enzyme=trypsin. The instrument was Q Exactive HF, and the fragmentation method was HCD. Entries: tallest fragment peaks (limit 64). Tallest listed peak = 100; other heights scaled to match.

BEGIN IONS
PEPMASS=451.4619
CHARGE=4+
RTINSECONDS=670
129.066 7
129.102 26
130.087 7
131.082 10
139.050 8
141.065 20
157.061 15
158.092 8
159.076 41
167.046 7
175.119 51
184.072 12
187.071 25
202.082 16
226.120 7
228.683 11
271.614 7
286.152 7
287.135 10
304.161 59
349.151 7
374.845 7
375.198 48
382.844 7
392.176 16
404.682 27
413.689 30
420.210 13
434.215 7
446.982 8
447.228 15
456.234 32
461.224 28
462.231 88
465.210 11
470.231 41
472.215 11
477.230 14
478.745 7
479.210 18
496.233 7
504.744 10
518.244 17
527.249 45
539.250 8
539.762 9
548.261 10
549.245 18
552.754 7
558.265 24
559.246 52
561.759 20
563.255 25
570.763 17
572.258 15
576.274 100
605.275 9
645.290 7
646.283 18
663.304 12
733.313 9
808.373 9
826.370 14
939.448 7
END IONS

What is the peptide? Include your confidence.
GEDKHTGTLNSSNSAER (prob. 99%)

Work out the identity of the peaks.
mz,ion
175.119,y1
304.161,y2
375.198,y3
462.231,y4
576.274,y5
663.304,y6
539.762,y10²⁺
187.071,b2
826.370,b8
413.689,b8²⁺
939.448,b9
470.231,b9²⁺
527.249,b10²⁺
570.763,b11²⁺
158.092,y1-NH3
286.152,y2-H2O
287.135,y2-NH3
558.265,y5-H2O
559.246,y5-NH3
645.290,y6-H2O
646.283,y6-NH3
733.313,y7-NH3
549.245,b5-H2O
404.682,b8-H2O²⁺
461.224,b9-H2O²⁺
518.244,b10-H2O²⁺
561.759,b11-H2O²⁺
605.275,b12-H2O²⁺
159.076,a2
184.072,int NS-H2O
202.082,int NS

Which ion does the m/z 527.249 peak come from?
m/z 527.249 is b10²⁺: the first 10 residues (GEDKHTGTLN), charge 2+.

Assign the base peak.
The identity of the m/z 576.274 peak is y5: the last 5 residues (NSAER), charge 1+.